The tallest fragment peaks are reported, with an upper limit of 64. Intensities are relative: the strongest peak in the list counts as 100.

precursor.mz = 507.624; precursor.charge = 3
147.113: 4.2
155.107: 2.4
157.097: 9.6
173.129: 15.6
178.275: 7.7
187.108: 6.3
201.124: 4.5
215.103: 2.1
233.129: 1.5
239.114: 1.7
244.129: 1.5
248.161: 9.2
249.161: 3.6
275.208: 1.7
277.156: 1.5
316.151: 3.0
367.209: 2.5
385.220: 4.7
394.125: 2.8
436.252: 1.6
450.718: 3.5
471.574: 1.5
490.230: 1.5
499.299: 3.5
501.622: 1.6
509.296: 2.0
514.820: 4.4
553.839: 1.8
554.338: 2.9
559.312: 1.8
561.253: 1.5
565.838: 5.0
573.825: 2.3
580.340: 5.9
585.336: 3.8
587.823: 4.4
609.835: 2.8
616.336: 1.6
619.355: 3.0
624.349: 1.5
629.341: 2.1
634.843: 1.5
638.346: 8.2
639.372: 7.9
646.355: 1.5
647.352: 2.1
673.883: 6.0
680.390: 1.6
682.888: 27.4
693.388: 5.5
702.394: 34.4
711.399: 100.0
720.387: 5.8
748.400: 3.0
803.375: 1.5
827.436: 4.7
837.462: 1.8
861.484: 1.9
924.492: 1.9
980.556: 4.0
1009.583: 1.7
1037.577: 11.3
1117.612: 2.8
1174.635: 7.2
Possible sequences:
1. VGSFLRIYSLHTK [99%]
Calculated mass: 1519.8511 Da
Share of listed intensity explained: 65%
Backbone bonds with an ion: 11 of 12
Peak assignments: y1 +K = 147.113, y2 +T = 248.161, y3 +H = 385.220, y5 +SL = 585.336, y6 +Y = 748.400, y7 +I = 861.484, y8^2 +R = 509.296, y9^2 +L = 565.838, y10^2 +F = 639.372, y11^2 +S = 682.888, y12^2 +G = 711.399, b2 +VG = 157.097, b3 +S = 244.129, y3-H2O = 367.209, y11-H2O^2 = 673.883, y12-H2O^2 = 702.394, parent-H2O^3 = 501.622, int SL-CO = 173.129, int SL = 201.124, int HT = 239.114, int IY-CO = 249.161, int IY = 277.156

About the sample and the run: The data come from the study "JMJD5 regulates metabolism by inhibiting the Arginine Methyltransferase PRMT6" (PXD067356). The study's record names Homo sapiens and Mus musculus. The sample: genotype: JMJD5 wild type. Proteolysis: trypsin. Peptides were fragmented with HCD and the spectra were recorded on Orbitrap Fusion Lumos.